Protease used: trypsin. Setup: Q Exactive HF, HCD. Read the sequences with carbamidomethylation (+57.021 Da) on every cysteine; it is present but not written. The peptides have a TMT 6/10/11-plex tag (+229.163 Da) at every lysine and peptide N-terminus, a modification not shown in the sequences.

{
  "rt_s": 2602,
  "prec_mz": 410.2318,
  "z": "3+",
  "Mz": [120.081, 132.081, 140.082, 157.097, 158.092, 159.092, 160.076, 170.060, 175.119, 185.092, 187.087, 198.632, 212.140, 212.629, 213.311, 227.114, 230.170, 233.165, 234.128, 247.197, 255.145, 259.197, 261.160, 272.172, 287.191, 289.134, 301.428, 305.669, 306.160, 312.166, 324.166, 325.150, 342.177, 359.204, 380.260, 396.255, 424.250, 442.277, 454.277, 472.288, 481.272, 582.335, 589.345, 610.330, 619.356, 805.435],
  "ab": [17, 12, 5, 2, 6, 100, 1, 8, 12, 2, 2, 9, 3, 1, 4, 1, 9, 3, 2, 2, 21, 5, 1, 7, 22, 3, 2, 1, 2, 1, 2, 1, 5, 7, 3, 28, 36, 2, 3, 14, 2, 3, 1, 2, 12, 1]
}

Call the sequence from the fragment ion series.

The precursor is at m/z 410.2318, its charge is 3+, and its neutral mass is 1227.674 Da.

y ions: C-terminus first, starting mass water plus a proton (19.018):
y1 175.119: +156.101 = R
y2 272.172: +97.053 = P
y3 359.204: +87.032 = S
y4 472.288: +113.084 = L/I
y5 619.356: +147.068 = F
y6 805.435: +186.079 = W
Step from the last y ion to MH+: 423.25 = perhaps G + H, after taking off the terminal +229.16 (order unknown)

Here is the b series, read from the N-terminus and starting from a proton (1.007):
b1 287.191: +286.184 = G with the terminal +229.16
b2 424.250: +137.059 = H
b3 610.330: +186.080 = W

The peptide in the match is GHWFLSPR, at 1227.672 Da by calculation. The masses do not tell L from I, so that choice is not read from the ladders.

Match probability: 99%
Interpreted peaks: immonium F (120.081) | int. SP-CO (157.097) | y(1)-NH3 (158.092) | immonium W (159.092) | y(1) (175.119) | int. SP (185.092) | b(2)^2+ (212.629) | cleaved tag (230.170) | int. FL-CO (233.165) | y(2)-NH3 (255.145) | a(1) (259.197) | int. FL (261.160) | y(2) (272.172) | b(1) (287.191) | b(3)^2+ (305.669) | y(3)-NH3 (342.177) | y(3) (359.204) | a(2) (396.255) | b(2) (424.250) | y(4)-H2O (454.277) | y(4) (472.288) | a(3) (582.335) | b(3) (610.330) | y(5) (619.356) | y(6) (805.435)